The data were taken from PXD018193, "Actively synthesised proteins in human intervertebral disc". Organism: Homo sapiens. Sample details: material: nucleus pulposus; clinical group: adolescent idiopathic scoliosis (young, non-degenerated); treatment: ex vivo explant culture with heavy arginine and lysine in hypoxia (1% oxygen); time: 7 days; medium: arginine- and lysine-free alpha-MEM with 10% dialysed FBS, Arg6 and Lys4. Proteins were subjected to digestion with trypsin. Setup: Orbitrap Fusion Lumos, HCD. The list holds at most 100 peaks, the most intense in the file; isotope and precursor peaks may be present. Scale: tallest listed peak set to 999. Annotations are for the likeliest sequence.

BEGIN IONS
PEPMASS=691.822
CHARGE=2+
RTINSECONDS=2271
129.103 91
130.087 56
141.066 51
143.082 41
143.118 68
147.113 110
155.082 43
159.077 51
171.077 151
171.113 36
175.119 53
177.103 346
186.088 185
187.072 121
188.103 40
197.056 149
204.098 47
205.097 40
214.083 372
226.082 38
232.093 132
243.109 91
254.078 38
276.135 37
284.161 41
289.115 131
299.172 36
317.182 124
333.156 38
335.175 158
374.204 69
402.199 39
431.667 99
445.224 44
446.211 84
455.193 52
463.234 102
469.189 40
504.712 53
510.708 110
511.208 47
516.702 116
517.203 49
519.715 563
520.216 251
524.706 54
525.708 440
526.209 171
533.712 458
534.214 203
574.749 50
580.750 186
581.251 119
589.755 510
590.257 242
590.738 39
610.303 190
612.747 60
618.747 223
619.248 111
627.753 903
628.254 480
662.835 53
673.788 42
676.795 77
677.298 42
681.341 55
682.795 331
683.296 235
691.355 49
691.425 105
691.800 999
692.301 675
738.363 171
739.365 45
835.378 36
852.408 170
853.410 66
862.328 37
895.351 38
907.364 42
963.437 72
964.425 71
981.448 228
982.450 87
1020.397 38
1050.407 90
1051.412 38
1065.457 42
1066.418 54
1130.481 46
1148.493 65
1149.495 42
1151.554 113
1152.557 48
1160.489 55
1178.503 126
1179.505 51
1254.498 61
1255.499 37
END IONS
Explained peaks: [(147.113, "y1 +K"), (335.175, "y3 +GM"), (463.234, "y4 +Q"), (610.303, "y5 +F"), (681.341, "y6 +A"), (738.363, "y7 +G"), (852.408, "y8 +N"), (981.448, "y9 +E"), (1151.554, "y11 +GI"), (232.093, "b2 +(cam)-SS"), (289.115, "b3 +G"), (402.199, "b4 +I"), (129.103, "y1-H2O"), (130.087, "y1-NH3"), (445.224, "y4-H2O"), (446.211, "y4-NH3"), (835.378, "y8-NH3"), (963.437, "y9-H2O"), (964.425, "y9-NH3"), (214.083, "b2-H2O"), (204.098, "a2"), (374.204, "a4"), (243.109, "NGA internal"), (276.135, "GAF internal"), (333.156, "FQG internal"), (739.365, "y7 isotope"), (853.410, "y8 isotope"), (982.450, "y9 isotope"), (1152.557, "y11 isotope")]
Proposed sequence: (cam)-SSGIENGAFQGMK
ID confidence: 70%